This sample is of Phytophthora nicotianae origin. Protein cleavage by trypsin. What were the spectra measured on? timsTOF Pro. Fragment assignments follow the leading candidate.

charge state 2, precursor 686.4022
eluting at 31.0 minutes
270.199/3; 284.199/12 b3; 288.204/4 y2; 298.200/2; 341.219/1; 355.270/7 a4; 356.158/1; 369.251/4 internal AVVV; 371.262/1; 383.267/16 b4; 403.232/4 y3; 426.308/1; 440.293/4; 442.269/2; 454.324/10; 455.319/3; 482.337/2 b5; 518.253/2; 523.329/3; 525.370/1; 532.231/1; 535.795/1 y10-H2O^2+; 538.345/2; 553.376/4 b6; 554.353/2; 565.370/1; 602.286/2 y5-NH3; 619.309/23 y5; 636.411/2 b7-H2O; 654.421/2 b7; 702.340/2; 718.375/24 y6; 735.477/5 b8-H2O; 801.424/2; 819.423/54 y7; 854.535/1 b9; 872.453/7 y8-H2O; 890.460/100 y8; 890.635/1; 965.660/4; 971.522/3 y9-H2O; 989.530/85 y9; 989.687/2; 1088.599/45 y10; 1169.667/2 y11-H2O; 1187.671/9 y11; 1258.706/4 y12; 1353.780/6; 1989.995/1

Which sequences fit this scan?
#1 IAVVVATVTDDIR (0.99)